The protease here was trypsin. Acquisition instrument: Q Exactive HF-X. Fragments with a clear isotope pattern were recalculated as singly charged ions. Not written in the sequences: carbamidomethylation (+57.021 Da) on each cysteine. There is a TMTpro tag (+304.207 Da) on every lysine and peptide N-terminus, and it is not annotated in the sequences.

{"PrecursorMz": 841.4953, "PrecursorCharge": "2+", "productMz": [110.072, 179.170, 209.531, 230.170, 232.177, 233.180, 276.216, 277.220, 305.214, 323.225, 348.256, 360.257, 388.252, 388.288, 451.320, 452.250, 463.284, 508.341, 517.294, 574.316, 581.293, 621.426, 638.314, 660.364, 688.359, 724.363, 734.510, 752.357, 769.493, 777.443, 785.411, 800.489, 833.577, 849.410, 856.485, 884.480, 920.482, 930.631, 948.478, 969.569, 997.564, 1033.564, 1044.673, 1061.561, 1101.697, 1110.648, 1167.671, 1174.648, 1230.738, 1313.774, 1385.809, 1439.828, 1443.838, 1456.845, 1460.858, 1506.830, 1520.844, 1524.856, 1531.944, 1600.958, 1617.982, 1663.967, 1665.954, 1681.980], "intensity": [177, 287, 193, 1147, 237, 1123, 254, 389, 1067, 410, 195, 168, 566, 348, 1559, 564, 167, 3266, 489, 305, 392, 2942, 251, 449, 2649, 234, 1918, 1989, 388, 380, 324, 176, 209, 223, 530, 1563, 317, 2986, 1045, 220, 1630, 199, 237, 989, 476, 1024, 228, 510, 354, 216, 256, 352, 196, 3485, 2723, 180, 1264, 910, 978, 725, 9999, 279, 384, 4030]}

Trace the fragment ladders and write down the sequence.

For the precursor at m/z 841.4953 in charge state 2+, the neutral mass is 1680.976 Da.

y series, C-terminal end first, starting from the mass of water plus a proton (19.018):
y1 451.320: +432.302 = K(+304.21)
y2 508.341: +57.021 = G
y3 621.426: +113.085 = L/I
y4 734.510: +113.084 = L/I
y5 833.577: +99.067 = V
y6 930.631: +97.054 = P
y7 1044.673: +114.042 = N
y8 1101.697: +57.024 = G
y9 1230.738: +129.041 = E
The last y ion falls 451.25 short of MH+, which corresponds to M(+15.99) with the terminal +304.21

Take a proton (1.007) as the start and read the b series from the N-terminus:
b1 452.250: +451.243 = M(+15.99) with the terminal +304.21
b2 581.293: +129.043 = E
b3 638.314: +57.021 = G
b4 752.357: +114.043 = N
b5 849.410: +97.053 = P
b6 948.478: +99.068 = V
b7 1061.561: +113.083 = L/I
b8 1174.648: +113.087 = L/I
Delta (MH+ - H2O - last b): 489.32 = a gap that could be G + K(+304.21)

The matching peptide is M(+15.99)EGNPVILGK; 1680.973 Da is its calculated mass. The masses do not tell L from I, so that choice is not read from the ladders.

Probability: 0.99
Peaks accounted for: 305.21 -> tag ion, 451.32 -> y1, 452.25 -> b1, 508.34 -> y2, 517.29 -> b2-CH4SO, 574.32 -> b3-CH4SO, 581.29 -> b2, 621.43 -> y3, 638.31 -> b3, 688.36 -> b4-CH4SO, 724.36 -> a4, 734.51 -> y4, 752.36 -> b4, 785.41 -> b5-CH4SO, 833.58 -> y5, 849.41 -> b5, 884.48 -> b6-CH4SO, 920.48 -> a6, 930.63 -> y6, 948.48 -> b6, 997.56 -> b7-CH4SO, 1033.56 -> a7, 1044.67 -> y7, 1061.56 -> b7, 1101.70 -> y8, 1110.65 -> b8-CH4SO, 1167.67 -> b9-CH4SO, 1174.65 -> b8, 1230.74 -> y9, 1681.98 -> p